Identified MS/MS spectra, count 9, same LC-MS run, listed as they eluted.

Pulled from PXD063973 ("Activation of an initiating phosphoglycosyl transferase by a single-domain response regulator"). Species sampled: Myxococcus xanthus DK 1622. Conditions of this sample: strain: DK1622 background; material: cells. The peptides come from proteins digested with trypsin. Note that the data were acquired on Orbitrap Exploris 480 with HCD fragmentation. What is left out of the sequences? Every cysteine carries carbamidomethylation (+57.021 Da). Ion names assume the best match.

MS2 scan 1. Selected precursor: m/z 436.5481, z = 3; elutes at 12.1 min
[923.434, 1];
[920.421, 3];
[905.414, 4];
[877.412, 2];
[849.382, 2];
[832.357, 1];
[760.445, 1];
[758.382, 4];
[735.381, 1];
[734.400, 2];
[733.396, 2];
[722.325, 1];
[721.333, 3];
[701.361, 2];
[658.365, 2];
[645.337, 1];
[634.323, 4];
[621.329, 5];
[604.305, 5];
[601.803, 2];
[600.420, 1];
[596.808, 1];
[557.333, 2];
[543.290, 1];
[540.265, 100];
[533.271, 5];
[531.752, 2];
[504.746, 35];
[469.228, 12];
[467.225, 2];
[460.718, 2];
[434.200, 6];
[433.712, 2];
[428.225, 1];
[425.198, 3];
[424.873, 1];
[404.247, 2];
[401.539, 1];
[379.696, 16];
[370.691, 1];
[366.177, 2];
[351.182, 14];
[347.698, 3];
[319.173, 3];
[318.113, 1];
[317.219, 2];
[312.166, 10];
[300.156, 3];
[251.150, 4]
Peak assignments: y3 = 467.225, y4^2+ = 312.166, y6^2+ = 433.712, y7^2+ = 469.228, y8^2+ = 504.746, y9^2+ = 540.265, y10^2+ = 596.808, b3 = 300.156, y5-NH3 = 721.333, y6-NH3 = 849.382, y6-NH3^2+ = 425.198, y7-NH3 = 920.421, y7-NH3^2+ = 460.718, y9-NH3^2+ = 531.752
Leading candidate: DLAAAQDRYER
Chance of being right: 99%
Next best: none in contention
Molecular formula: C54H86N18O20
Share of listed intensity explained: 63%
Species: Myxococcus xanthus
Order not fixed by the main ion series: Q6-D7, Y9-R11

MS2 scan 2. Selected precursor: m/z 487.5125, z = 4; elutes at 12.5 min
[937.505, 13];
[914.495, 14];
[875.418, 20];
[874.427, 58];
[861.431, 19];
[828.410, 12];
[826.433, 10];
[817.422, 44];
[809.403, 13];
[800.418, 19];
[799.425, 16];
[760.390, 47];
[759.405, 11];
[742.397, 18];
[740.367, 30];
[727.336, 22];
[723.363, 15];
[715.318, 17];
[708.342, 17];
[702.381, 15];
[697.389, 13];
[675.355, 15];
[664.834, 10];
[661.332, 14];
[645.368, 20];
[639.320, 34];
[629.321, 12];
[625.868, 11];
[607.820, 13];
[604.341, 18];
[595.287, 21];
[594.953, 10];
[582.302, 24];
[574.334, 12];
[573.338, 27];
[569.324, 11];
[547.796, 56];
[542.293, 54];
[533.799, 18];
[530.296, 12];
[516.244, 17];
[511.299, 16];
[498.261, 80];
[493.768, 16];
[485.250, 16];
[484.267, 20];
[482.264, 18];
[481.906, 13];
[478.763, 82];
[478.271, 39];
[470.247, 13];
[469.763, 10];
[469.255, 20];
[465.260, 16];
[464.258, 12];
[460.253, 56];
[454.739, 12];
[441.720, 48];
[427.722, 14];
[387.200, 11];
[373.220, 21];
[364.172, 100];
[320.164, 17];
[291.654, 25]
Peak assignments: y5 = 485.250, y6 = 582.302, y6^2+ = 291.654, y7 = 639.320, y7^2+ = 320.164, y8 = 740.367, b8^2+ = 441.720, b9^2+ = 498.261, b10^2+ = 547.796, b11^2+ = 604.341, y15-NH3^2+ = 742.397
Leading candidate: ATHHHQGLIVITGPSGHGK
Chance of being right: 90%
Next best: none in contention
Molecular formula: C85H135N29O24
Share of listed intensity explained: 24%
Species: Myxococcus xanthus
Order not fixed by the main ion series: A1-L8, S15-K19

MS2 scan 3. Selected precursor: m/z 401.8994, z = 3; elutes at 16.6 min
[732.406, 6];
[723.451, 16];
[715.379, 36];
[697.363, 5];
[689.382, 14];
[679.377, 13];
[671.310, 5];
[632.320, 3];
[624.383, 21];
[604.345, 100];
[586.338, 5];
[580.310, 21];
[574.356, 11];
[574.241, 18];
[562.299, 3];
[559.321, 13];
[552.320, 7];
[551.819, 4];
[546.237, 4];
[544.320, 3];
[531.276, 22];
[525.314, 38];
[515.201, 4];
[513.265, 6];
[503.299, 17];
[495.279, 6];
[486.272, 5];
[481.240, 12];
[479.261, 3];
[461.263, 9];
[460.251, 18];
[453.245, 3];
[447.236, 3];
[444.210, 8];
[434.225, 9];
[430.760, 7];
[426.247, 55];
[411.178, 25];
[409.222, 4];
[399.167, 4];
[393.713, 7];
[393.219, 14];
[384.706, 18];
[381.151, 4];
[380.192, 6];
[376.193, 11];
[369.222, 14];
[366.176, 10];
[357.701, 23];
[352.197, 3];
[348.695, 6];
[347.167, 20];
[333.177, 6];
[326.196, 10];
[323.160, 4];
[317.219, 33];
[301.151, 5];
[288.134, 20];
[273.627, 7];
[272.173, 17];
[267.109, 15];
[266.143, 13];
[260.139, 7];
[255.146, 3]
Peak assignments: y2 = 272.173, y3 = 369.222, y4 = 426.247, y5 = 525.314, y6 = 624.383, y7 = 723.451, y8^2+ = 430.760, y9^2+ = 495.279, y10^2+ = 551.819, b4 = 481.240, b5 = 580.310, b6 = 679.377, y2-NH3 = 255.146, y3-NH3 = 352.197, y4-NH3 = 409.222, y9-H2O^2+ = 486.272, b5-H2O = 562.299, a4 = 453.245, EHV internal = 366.176, LEH internal = 380.192, LEHV internal = 479.261
Leading candidate: TLEHVVVGPPR
Chance of being right: 99%
Next best: none in contention
Molecular formula: C54H90N16O15
Share of listed intensity explained: 31%
Species: Myxococcus xanthus
Order not fixed by the main ion series: P10-R11

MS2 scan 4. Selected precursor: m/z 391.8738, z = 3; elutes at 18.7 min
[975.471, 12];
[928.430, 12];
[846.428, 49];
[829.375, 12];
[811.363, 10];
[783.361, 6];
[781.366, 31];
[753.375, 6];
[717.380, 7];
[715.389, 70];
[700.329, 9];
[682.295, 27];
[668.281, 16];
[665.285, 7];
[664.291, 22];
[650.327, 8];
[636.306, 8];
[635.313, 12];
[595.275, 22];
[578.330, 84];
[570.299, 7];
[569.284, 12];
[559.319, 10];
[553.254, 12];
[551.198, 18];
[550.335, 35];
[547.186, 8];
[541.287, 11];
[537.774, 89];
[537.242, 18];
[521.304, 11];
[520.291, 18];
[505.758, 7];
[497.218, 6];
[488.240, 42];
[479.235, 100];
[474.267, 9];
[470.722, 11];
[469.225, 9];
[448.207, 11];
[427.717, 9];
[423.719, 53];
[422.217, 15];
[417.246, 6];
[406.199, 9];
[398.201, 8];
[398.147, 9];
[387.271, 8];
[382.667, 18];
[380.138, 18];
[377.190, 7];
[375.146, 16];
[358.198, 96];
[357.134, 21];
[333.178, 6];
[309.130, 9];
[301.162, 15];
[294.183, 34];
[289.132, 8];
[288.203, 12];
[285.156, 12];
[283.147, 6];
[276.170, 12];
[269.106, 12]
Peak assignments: y2 = 294.183, y4 = 521.304, y5 = 578.330, y6 = 715.389, y6^2+ = 358.198, y7 = 846.428, y7^2+ = 423.719, y8 = 975.471, y8^2+ = 488.240, y9^2+ = 537.774, y2-H2O = 276.170, y8-H2O^2+ = 479.235, MH internal = 269.106, GNL internal = 285.156, HGN internal = 309.130, EMH-H2O internal = 380.138, EMH internal = 398.147, HGNL internal = 422.217, VEMH internal = 497.218
Leading candidate: VVEMHGNLFK
Chance of being right: 99%
Next best: none in contention
Molecular formula: C53H84N14O14S
Share of listed intensity explained: 57%
Species: Myxococcus xanthus
Order not fixed by the main ion series: N7-L8, F9-K10

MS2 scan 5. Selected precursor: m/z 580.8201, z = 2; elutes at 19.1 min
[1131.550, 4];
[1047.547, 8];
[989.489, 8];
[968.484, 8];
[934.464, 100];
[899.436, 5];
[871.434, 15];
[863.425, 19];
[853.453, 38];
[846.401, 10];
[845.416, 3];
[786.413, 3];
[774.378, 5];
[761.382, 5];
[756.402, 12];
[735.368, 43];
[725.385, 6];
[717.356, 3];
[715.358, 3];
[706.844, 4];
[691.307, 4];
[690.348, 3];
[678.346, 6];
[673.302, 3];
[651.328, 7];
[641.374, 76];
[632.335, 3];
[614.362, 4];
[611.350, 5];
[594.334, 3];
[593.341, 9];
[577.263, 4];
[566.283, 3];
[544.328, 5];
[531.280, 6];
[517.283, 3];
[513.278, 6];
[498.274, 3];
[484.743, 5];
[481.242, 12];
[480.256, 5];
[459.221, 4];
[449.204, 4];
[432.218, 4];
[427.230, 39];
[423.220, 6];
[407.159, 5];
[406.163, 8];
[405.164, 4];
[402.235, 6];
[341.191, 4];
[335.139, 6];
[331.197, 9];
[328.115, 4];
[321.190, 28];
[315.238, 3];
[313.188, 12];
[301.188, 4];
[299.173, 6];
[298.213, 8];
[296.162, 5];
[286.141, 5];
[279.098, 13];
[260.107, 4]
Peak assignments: y3 = 331.197, y4 = 402.235, y5 = 531.280, y6 = 678.346, y7 = 735.368, y8 = 863.425, y8^2+ = 432.218, y9 = 934.464, y10 = 1047.547, b3 = 298.213, y3-H2O = 313.188, y7-H2O = 717.356, y8-H2O = 845.416, y8-NH3 = 846.401, y9-NH3^2+ = 459.221
Leading candidate: LIAQGFEASPK
Chance of being right: 99%
Next best: none in contention
Molecular formula: C53H85N13O16
Share of listed intensity explained: 36%
Species: Myxococcus xanthus
Order not fixed by the main ion series: S9-K11
Likely also present: QALQGLYDPDPSRPGK, 3+, precursor 581.30. Ions: y3 = 301.188, b6 = 611.350, y6 = 641.374, y7 = 756.402, y8 = 853.453, y9 = 968.484, y10 = 1131.550

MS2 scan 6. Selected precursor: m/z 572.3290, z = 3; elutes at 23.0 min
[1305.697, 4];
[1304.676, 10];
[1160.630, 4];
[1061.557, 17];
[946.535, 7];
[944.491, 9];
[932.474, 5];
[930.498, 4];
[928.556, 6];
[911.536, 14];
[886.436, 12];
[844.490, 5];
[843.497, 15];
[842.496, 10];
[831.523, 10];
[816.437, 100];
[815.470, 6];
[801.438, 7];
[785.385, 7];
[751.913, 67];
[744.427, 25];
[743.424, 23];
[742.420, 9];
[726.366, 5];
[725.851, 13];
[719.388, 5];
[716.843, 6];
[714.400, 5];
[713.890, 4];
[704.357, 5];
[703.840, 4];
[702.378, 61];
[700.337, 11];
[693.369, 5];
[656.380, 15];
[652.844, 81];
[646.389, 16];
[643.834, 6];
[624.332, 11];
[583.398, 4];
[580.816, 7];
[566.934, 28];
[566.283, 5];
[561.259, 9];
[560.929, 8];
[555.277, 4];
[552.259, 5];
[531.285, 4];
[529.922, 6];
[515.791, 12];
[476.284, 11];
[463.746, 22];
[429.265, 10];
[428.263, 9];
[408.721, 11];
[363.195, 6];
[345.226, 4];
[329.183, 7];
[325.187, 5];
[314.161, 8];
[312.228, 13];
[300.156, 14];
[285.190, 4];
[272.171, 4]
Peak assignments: y3 = 345.226, y6 = 646.389, y9 = 946.535, y10 = 1061.557, y10^2+ = 531.285, y11 = 1160.630, y11^2+ = 580.816, y12^2+ = 624.332, y13 = 1304.676, y13^2+ = 652.844, y14^2+ = 702.378, y15^2+ = 751.913, y16^2+ = 801.438, b3 = 312.228, b15^2+ = 742.420, y13-H2O^2+ = 643.834, y14-H2O^2+ = 693.369
Leading candidate: LVVVGSVDDGKSTLIGR
Chance of being right: 99%
Next best: none in contention
Molecular formula: C74H131N21O25
Share of listed intensity explained: 39%
Species: Myxococcus xanthus
Order not fixed by the main ion series: D9-K11, S12-L14, G16-R17

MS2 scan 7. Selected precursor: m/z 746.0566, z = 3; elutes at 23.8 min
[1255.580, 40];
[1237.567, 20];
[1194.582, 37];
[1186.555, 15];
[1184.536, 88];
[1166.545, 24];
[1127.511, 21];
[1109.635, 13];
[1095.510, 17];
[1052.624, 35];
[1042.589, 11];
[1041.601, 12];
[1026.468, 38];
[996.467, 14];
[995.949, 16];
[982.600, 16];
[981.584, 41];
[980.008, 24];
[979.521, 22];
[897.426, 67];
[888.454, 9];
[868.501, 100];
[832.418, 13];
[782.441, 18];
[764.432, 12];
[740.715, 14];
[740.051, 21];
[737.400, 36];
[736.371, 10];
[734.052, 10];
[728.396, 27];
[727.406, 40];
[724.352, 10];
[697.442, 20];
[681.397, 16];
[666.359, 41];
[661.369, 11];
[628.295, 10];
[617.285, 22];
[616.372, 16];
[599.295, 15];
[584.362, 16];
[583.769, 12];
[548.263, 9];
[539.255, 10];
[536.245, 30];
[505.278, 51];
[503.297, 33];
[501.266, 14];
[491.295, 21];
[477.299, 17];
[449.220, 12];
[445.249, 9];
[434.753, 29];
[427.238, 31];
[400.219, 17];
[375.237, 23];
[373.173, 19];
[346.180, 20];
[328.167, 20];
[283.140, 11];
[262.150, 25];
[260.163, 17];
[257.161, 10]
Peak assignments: y2 = 262.150, y3 = 375.237, y4 = 503.297, y5 = 666.359, y6 = 737.400, y7 = 897.426, y7^2+ = 449.220, y8 = 1026.468, y9 = 1127.511, y10 = 1184.536, y11 = 1255.580, y11^2+ = 628.295, b5 = 584.362, b6 = 697.442, b9 = 868.501, b9^2+ = 434.753, b10 = 981.584, b10^2+ = 491.295, b11 = 1052.624, b12 = 1109.635, y10-H2O = 1166.545, y10-H2O^2+ = 583.769, y11-H2O = 1237.567, b14-H2O^2+ = 661.369, precursor-H2O^3+ = 740.051
Leading candidate: QRVTVIGGGLAGTECAYQLSR
Chance of being right: 99%
Next best: none in contention
Molecular formula: C94H158N30O31S
Share of listed intensity explained: 53%
Species: Myxococcus xanthus
Order not fixed by the main ion series: Q1-V5, S20-R21

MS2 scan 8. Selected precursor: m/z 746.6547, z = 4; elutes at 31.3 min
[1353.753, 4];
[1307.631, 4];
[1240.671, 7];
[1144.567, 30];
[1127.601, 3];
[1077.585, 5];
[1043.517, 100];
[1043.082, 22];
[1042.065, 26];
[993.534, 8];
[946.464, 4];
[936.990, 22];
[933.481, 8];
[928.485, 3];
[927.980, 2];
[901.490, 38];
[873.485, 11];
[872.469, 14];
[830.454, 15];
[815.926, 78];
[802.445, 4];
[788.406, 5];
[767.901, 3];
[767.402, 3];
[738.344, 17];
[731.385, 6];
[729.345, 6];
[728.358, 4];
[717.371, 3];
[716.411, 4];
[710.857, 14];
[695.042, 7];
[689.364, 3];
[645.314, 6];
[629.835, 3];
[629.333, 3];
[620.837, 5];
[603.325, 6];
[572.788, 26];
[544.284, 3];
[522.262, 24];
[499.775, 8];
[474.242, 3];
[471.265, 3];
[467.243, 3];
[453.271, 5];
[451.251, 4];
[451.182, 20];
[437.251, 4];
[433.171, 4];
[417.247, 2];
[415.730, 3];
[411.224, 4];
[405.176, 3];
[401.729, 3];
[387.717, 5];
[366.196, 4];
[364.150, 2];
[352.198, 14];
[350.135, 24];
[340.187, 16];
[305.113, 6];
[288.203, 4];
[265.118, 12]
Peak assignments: y3 = 437.251, y11^2+ = 710.857, y11^3+ = 474.242, y12^2+ = 767.402, y13^2+ = 815.926, y13^3+ = 544.284, y14^2+ = 872.469, y15^2+ = 936.990, y16^2+ = 993.534, y17^2+ = 1042.065, y17^3+ = 695.042, y18^2+ = 1077.585, b4 = 471.265, b6 = 731.385, b6^2+ = 366.196, b7 = 830.454, b7^2+ = 415.730, b8 = 901.490, b8^2+ = 451.251, b9^2+ = 499.775, b11 = 1240.671, b11^2+ = 620.837, b12 = 1353.753, y15-H2O^2+ = 927.980, PIE internal = 340.187, APIE internal = 411.224, PIEL internal = 453.271, y12^2+ iso1 = 767.901, y15-H2O^2+ iso1 = 928.485
Leading candidate: ISRNPYVAPIELPLPTEEERLEYVR
Chance of being right: 99%
Next best: none in contention
Molecular formula: C135H215N35O41
Share of listed intensity explained: 44%
Species: Myxococcus xanthus
Order not fixed by the main ion series: I1-N4, P5-Y6, P15-E22, Y23-R25
Likely also present: DAYTPDDIWELR, 2+, precursor 747.35. Ions: y2 = 288.203, b3 = 350.135, y3 = 417.247, b4 = 451.182, y4 = 603.325, y5 = 716.411, y7 = 946.464, y8 = 1043.517, y9 = 1144.567, y10 = 1307.631

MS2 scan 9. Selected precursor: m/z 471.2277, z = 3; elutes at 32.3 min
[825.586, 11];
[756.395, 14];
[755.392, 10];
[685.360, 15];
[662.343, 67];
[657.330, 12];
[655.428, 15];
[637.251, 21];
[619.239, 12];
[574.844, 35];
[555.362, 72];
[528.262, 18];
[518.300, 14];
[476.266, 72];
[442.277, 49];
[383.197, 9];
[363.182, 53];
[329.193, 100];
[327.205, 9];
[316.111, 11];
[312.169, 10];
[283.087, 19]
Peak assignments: y3 = 363.182, y4 = 476.266, y5 = 662.343, b6 = 637.251, b6-H2O = 619.239
Leading candidate: TDAEGYIWLMGR
Chance of being right: 90%
Next best: none in contention
Molecular formula: C63H94N16O19S
Share of listed intensity explained: 35%
Species: Myxococcus xanthus
Order not fixed by the main ion series: T1-Y6, M10-R12
Likely also present: EADLVVGAVLIPGR, 3+, precursor 470.28. Ions: b3 = 316.111, y3 = 329.193, y4 = 442.277, b5 = 528.262, y5 = 555.362, b8 = 755.392